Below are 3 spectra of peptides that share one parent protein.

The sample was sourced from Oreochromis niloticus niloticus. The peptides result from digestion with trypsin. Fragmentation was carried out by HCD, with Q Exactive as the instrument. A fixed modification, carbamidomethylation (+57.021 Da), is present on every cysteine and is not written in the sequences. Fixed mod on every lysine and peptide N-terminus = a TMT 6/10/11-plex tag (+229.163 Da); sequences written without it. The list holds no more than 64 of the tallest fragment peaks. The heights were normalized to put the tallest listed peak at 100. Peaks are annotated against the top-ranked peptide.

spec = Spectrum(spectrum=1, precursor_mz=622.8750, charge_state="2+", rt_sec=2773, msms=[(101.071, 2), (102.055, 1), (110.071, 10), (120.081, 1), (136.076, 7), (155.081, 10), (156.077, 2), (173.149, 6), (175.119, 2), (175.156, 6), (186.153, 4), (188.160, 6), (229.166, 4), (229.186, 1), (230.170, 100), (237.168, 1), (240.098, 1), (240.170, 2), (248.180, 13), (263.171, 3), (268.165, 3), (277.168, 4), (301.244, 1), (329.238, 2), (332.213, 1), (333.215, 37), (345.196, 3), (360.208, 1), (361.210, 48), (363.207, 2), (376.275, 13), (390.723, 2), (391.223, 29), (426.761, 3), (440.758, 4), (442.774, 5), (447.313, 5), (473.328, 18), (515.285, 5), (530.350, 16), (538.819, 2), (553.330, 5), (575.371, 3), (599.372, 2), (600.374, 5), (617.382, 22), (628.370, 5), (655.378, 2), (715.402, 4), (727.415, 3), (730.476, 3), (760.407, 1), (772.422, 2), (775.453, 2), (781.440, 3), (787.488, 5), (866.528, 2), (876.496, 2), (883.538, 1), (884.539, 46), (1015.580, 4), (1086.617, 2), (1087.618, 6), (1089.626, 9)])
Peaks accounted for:
- int(PG), 155.081
- cleaved tag, 230.170
- int(PGI), 268.165
- a1, 333.215
- b1, 361.210
- y1, 376.275
- y7^2+, 442.774
- y2, 473.328
- b3, 515.285
- y3, 530.350
- y4-18, 599.372
- a4, 600.374
- y4, 617.382
- b4, 628.370
- b5, 715.402
- b6, 772.422
- y6, 787.488
- y7-18, 866.528
- y7, 884.539
Best hit: MPGISGPK
Probability correct: 99%

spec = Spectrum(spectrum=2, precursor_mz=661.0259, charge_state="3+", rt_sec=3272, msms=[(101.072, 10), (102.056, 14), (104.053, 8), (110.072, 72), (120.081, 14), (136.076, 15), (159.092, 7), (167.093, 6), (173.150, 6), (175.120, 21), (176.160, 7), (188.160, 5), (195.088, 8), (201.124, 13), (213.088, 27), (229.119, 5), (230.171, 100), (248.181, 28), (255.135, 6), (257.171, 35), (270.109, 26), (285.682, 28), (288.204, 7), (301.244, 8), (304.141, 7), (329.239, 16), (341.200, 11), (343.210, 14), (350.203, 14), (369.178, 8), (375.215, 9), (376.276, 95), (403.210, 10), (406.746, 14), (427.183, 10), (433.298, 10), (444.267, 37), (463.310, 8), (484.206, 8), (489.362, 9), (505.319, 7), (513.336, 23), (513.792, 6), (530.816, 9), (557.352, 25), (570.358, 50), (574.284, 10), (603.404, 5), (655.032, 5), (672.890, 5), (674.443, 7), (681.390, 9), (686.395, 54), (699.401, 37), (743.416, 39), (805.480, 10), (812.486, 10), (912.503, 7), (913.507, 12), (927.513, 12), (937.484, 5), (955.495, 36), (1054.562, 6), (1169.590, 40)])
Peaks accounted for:
- imm E, 102.056
- imm H, 110.072
- int(GH-28), 167.093
- int(GH), 195.088
- int(DI-28), 201.124
- int(PD), 213.088
- int(DI), 229.119
- cleaved tag, 230.171
- y2^2+, 257.171
- int(GPD), 270.109
- y3^2+, 285.682
- a1, 301.244
- b1, 329.239
- y4-18^2+, 341.200
- y4^2+, 350.203
- int(GPDV), 369.178
- y1, 376.276
- y5^2+, 406.746
- int(PDVD), 427.183
- b2, 444.267
- y2, 513.336
- y7^2+, 513.792
- b3, 557.352
- y3, 570.358
- y4-18, 681.390
- b4, 686.395
- y4, 699.401
- b5, 743.416
- y5, 812.486
- y6, 927.513
- b7-18, 937.484
- b7, 955.495
- b8, 1054.562
- b9, 1169.590
Best hit: VDIEGPDVDIEGHK
Probability correct: 99%

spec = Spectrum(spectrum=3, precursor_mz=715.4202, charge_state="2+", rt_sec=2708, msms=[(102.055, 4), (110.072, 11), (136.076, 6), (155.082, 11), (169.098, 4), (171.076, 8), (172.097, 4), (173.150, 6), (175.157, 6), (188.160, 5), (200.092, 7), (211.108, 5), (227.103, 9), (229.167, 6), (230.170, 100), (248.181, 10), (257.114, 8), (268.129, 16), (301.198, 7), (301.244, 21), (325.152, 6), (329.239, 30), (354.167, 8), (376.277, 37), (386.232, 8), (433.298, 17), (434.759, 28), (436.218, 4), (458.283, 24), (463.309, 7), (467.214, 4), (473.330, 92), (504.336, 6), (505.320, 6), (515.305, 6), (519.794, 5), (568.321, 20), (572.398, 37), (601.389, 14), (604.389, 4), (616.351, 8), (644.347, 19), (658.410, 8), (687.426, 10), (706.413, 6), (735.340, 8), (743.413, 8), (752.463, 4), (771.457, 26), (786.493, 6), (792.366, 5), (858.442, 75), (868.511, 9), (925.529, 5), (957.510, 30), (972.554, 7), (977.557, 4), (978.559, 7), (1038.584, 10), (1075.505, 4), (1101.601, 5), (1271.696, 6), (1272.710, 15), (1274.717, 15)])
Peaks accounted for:
- imm E, 102.055
- cleaved tag, 230.170
- a1, 301.244
- b1, 329.239
- y1, 376.277
- b2, 458.283
- y2, 473.330
- b3, 515.305
- y3, 572.398
- a4, 616.351
- b4, 644.347
- y4, 687.426
- p-18^2+, 706.413
- b5, 743.413
- y5, 786.493
- b6, 858.442
- b7, 957.510
- y7, 972.554
- y8, 1101.601
Best hit: VEGEVDVPK
Probability correct: 99%

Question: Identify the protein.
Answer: AHNAK nucleoprotein (AHNAK, A0A669F3B5).